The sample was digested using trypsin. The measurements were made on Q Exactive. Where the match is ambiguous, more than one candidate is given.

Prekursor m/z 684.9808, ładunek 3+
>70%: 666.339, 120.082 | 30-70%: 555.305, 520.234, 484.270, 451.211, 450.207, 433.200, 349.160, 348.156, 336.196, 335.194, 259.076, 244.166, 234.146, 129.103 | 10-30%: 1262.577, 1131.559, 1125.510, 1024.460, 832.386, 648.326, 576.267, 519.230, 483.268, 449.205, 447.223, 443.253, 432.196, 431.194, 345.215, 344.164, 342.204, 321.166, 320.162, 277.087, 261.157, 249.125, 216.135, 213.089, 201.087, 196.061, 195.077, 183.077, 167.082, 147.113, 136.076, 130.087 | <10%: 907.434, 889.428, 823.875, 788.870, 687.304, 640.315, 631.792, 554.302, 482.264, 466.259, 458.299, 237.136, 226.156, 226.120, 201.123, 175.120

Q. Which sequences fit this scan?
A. EM(ox)ISSVQHTGEYVEGENK (0.99)

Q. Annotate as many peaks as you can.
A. 129.103 y1-H2O, 130.087 y1-NH3, 136.076 imm Y, 147.113 y1, 213.089 b2-CH4SO, 259.076 b2-H2O, 261.157 y2, 277.087 b2, 447.223 y4, 576.267 y5, 631.792 y11++, 687.304 y12-NH3++, 788.870 y14++, 823.875 y15-NH3++, 832.386 y15++, 1024.460 y9, 1125.510 y10, 1262.577 y11

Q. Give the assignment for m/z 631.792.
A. m/z 631.792 = y11++; the last 11 residues (HTGEYVEGENK), charge 2+.

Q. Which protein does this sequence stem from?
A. Isoleucine--tRNA ligase, chloroplastic/mitochondrial (OVA2, Q8RXK8), residues 1020 to 1037; number of other genes with the same peptide: 3.

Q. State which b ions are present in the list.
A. b2.